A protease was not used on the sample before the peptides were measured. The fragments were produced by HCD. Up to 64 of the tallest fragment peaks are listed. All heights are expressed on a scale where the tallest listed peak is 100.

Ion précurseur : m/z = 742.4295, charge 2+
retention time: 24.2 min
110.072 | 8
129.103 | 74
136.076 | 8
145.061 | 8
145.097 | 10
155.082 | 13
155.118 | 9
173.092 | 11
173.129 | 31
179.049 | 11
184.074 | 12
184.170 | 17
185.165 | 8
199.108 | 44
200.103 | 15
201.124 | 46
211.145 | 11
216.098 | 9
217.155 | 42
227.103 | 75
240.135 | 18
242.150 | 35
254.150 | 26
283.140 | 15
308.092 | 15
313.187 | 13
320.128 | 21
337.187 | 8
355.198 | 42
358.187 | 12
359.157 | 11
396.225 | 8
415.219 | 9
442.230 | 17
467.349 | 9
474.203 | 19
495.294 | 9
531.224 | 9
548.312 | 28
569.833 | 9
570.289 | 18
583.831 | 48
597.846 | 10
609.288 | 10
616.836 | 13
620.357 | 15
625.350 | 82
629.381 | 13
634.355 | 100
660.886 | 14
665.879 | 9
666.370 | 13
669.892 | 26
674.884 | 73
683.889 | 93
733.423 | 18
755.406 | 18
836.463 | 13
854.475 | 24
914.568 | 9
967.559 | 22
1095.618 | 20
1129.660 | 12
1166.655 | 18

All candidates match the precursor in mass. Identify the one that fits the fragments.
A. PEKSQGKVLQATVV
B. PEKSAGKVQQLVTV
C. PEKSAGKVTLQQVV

Which one? A, PEKSQGKVLQATVV. Looking at matched b and y ions, we get 17 for A, 10 for B and 10 for C.

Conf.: very strong, 99%
Fragment assignments: y(2) = 217.155, y(9) = 914.568, y(11) = 1129.660, y(12)++ = 629.381, b(2) = 227.103, b(3) = 355.198, b(4) = 442.230, b(5) = 570.289, b(7) = 755.406, b(8) = 854.475, b(9) = 967.559, b(10) = 1095.618, b(10)++ = 548.312, b(11) = 1166.655, b(11)++ = 583.831, b(12)++ = 634.355, b(13)++ = 683.889, b(3)-H2O = 337.187, b(8)-H2O = 836.463, b(12)-H2O++ = 625.350, b(13)-H2O++ = 674.884, a(2) = 199.108, p-H2O++ = 733.423, int AT-CO = 145.097, int AT-H2O = 155.082, int AT = 173.092, int TV-CO = 173.129, int QA = 200.103, int TV = 201.124, int SQ = 216.098, int LQ = 242.150, int LQA = 313.187